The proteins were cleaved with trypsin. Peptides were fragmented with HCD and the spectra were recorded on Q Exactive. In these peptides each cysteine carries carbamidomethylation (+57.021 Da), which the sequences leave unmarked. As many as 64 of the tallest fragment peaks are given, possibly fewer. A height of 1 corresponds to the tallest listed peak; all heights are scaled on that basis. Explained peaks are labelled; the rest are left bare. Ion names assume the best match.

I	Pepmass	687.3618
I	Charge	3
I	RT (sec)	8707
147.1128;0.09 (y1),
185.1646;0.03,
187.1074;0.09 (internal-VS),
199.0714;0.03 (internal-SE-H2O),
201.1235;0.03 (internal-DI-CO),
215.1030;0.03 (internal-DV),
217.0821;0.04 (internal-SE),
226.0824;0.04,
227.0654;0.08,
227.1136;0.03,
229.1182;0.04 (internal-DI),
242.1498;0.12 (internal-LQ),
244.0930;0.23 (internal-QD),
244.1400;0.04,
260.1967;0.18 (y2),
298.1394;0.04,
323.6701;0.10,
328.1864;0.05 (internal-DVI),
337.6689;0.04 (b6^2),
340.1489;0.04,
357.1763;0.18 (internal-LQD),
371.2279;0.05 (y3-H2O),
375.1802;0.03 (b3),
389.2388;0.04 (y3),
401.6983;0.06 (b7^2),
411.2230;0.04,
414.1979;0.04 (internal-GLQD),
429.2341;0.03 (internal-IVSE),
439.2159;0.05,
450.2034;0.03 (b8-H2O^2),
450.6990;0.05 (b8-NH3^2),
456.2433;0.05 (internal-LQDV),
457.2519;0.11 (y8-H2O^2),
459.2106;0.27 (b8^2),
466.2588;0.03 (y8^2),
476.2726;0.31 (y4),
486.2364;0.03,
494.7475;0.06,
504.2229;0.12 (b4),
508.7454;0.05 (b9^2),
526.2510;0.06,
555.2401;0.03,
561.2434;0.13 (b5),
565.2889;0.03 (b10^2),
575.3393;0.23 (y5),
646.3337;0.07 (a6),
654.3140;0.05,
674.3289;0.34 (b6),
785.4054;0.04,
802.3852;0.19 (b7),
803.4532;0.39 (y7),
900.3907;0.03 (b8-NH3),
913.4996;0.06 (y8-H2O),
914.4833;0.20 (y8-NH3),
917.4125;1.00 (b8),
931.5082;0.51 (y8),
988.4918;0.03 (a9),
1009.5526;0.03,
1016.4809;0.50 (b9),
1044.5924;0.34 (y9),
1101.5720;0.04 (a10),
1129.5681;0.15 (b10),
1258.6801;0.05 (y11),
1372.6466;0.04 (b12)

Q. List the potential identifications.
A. ARM[+15.9949]EGLQDVIQDIVSEIK (high, 99%)